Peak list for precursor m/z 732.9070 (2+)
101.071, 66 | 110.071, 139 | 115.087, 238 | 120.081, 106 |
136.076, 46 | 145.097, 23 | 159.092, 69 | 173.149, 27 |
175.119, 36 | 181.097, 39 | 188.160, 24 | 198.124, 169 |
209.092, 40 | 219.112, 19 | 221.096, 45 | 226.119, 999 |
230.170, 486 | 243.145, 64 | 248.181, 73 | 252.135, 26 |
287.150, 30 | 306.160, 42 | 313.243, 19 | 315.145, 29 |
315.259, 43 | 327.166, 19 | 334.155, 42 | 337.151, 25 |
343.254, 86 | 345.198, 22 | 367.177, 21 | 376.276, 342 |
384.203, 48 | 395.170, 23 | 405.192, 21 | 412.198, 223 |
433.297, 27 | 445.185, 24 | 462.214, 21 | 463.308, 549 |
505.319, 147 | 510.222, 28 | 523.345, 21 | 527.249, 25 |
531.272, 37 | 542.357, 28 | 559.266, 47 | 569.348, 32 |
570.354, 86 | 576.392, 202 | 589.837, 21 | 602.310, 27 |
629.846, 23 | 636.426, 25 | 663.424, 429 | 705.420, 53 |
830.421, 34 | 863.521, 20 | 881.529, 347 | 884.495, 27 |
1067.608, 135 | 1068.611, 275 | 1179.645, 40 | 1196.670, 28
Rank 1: ATPQWFASISK(+229.16) - 0.99
PTMs: a TMT 6/10/11-plex tag on K11
Monoisotopic mass: 1463.7976 Da
Mass error: +1.3 ppm
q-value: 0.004
Precursor neutral mass: 1463.799 Da
Annotation: imm Q (101.071); imm F (120.081); a2 (145.097); imm W (159.092); cleaved tag (230.170); b3-H2O (252.135); int TPQ (327.166); y1 (376.276); int WFA (405.192); int PQW (412.198); int QWF (462.214); y2 (463.308); int PQWF (559.266); y3 (576.392); y4 (663.424); y6-H2O (863.521); y6 (881.529); y7 (1067.608)

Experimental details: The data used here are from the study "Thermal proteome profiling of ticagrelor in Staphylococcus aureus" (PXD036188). Sample origin: Staphylococcus aureus. Conditions of this sample: tmt mix: ticagrelor doses and temperatures (2D thermal proteome profiling). Protease used: trypsin. Instrument: Q Exactive.